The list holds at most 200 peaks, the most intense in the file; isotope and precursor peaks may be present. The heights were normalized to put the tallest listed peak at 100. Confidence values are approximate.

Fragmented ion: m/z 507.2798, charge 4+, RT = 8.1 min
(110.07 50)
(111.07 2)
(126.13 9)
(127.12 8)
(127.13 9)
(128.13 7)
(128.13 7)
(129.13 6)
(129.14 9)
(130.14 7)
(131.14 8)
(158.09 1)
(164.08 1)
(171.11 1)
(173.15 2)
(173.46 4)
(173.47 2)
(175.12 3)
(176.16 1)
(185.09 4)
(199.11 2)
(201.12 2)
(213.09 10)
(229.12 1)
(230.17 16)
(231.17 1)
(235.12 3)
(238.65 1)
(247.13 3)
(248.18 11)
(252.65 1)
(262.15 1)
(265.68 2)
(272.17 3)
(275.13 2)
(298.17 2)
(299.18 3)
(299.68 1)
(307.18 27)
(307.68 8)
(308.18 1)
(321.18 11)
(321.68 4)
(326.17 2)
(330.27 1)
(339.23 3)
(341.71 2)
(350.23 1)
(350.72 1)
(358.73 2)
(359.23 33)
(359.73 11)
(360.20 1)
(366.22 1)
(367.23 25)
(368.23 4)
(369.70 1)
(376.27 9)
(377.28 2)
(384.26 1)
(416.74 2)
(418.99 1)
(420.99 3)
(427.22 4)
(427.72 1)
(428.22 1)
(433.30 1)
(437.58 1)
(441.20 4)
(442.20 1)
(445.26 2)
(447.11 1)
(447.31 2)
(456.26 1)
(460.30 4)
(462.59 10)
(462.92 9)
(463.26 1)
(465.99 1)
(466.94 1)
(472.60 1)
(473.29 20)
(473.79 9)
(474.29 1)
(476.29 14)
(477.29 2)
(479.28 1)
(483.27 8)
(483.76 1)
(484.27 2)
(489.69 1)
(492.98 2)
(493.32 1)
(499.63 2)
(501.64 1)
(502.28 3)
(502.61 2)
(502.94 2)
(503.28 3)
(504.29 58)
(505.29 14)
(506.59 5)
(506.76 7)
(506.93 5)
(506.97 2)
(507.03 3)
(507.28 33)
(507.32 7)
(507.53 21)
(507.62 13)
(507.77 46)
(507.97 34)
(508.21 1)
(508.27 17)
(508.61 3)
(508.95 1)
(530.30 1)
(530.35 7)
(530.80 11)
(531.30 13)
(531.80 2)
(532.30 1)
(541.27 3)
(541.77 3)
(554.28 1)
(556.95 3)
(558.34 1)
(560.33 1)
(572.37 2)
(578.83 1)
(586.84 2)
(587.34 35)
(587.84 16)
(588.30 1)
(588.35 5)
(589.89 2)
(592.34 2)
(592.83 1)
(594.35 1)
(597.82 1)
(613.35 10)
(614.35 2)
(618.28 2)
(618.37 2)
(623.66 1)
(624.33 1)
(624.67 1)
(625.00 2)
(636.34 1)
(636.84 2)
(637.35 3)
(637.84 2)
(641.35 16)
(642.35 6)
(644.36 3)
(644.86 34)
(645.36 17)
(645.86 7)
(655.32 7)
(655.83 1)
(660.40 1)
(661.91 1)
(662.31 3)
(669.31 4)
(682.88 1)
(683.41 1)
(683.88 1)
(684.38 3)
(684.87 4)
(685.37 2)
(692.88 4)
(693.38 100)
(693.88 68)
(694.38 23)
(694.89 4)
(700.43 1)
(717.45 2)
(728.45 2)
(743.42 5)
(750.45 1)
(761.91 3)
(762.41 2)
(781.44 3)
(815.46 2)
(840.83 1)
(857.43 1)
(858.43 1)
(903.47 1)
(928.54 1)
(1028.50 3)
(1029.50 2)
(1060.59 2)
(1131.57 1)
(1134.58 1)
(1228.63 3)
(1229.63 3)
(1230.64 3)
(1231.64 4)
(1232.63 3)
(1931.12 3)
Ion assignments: 376.27 y1, 717.45 y4, 359.23 y4++, 416.74 y5++, 473.29 y6++, 1060.59 y7, 530.80 y7++, 587.34 y8++, 644.86 y9++, 693.38 y10++, 462.59 y10+++, 761.91 y11++, 367.23 b1, 504.29 b2, 252.65 b2++, 641.35 b3, 321.18 b3++, 369.70 b4++, 427.22 b5++, 483.76 b6++, 541.27 b7++, 597.82 b8++, 655.32 b9++, 572.37 y3-NH3, 700.43 y4-NH3, 350.72 y4-NH3++, 815.46 y5-NH3, 928.54 y6-NH3, 578.83 y8-NH3++, 636.34 y9-NH3++, 684.38 y10-H2O++, 684.87 y10-NH3++, 339.23 a1, 476.29 a2, 613.35 a3, 507.28 parent++++, 185.09 PD-CO internal, 201.12 DI-CO internal, 213.09 PD internal, 229.12 DI internal, 235.12 HP internal, 247.13 HH-CO internal, 275.13 HH internal, 326.17 PDI internal, 441.20 PDID internal, 554.28 PDIDL internal, 669.31 PDIDLD internal, 110.07 immonium H, 230.17 cleaved tag, 126.13 reporter ion, 127.12 reporter ion, 127.13 reporter ion, 128.13 reporter ion, 128.13 reporter ion, 129.13 reporter ion, 129.14 reporter ion, 130.14 reporter ion, 131.14 reporter ion, 111.07 immonium H isotope, 231.17 cleaved tag isotope, 321.68 b3++ isotope, 359.73 y4++ isotope, 368.23 b1 isotope, 377.28 y1 isotope, 427.72 b5++ isotope, 428.22 b5++ 2nd isotope, 442.20 PDID internal isotope, 462.92 y10+++ isotope, 463.26 y10+++ 2nd isotope, 473.79 y6++ isotope, 474.29 y6++ 2nd isotope, 477.29 a2 isotope, 505.29 b2 isotope, 507.53 parent++++ isotope, 531.30 y7++ isotope, 531.80 y7++ 2nd isotope, 532.30 y7++ 3rd isotope, 541.77 b7++ isotope, 587.84 y8++ isotope, 588.35 y8++ 2nd isotope, 614.35 a3 isotope, 636.84 y9-NH3++ isotope, 642.35 b3 isotope, 645.36 y9++ isotope, 645.86 y9++ 2nd isotope, 655.83 b9++ isotope, 685.37 y10-NH3++ isotope, 693.88 y10++ isotope, 694.38 y10++ 2nd isotope, 694.89 y10++ 3rd isotope, 762.41 y11++ isotope
Peptide: [+229.1629]-HHHPDIDLDQGRK[+229.1629]
Probability correct: 0.99
Alternative assignments: none found
Mods: a TMT 6/10/11-plex tag on the N-terminus and a TMT 6/10/11-plex tag on K13
Theoretical neutral mass: 2025.0910 Da
Mass error: -0.4 ppm
Intensity explained: 70%
Protein match: Proteasome subunit beta (CTHT_0065060, G0SG52)
Residues: 126-138
Organism: Chaetomium thermophilum
Order not fixed by the main ion series: Q10-R12

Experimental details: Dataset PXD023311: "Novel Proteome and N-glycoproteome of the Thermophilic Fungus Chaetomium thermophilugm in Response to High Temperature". The sample comes from Thermochaetoides thermophila. Enzyme: trypsin. Data were collected with HCD fragmentation on Q Exactive Plus.